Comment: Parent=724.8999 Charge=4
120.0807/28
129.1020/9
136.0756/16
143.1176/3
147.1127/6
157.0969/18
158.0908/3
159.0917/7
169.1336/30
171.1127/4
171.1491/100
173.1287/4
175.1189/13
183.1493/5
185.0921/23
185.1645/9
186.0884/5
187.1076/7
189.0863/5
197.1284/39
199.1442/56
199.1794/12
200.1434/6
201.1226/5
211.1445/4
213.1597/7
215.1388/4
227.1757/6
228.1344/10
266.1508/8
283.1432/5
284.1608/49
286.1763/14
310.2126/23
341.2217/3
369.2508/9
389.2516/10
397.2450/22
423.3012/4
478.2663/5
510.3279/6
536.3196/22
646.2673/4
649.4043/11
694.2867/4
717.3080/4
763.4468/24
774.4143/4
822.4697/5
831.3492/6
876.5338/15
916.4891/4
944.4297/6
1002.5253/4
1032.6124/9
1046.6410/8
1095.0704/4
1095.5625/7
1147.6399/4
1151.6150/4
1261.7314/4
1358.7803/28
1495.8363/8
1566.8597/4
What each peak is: a2+ = 171.1491; b2+ = 199.1442; internal-VSP = 284.1608; internal-PV = 197.1284; internal-PV-CO = 169.1336; imm(F) = 120.0807; y12+ = 1358.7803; y6+ = 763.4468; internal-SP = 185.0921; internal-PVI = 310.2126; internal-SPVI = 397.2450; y4+ = 536.3196; internal-SP-CO = 157.0969; y7+ = 876.5338; b3+ = 286.1763; y1+ = 175.1189; internal-II-CO = 199.1794; y5+ = 649.4043; internal-IN = 228.1344; y3+ = 389.2516; internal-VI-CO = 185.1645; y9+ = 1046.6410; y13+ = 1495.8363; internal-VSP-H2O = 266.1508; internal-VI = 213.1597; internal-VS = 187.1076; y21++ 13C = 1095.5625; internal-II = 227.1757; internal-NA = 186.0884; y22++ = 1151.6150; internal-GL = 171.1127; y19++ = 1002.5253; internal-TI = 215.1388; y21++ = 1095.0704; y11+ = 1261.7314; internal-GL-CO = 143.1176; y1-NH3+ = 158.0908; internal-IIN = 341.2217
Proposed sequence: VVSPVIINAGDGAHAHPSQGLLNLFTIR [0.99]
Modifications: none; Calculated monoisotopic mass: 2895.5719 Da; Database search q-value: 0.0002; Precursor neutral mass: 2895.570 Da; Order not fixed by the main ion series: P4-I6, N8-A9, G10-A15, S18-Q19, G20-L21, T26-I27

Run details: The proteins were cleaved with trypsin. Fragmentation: HCD; instrument: Q Exactive HF.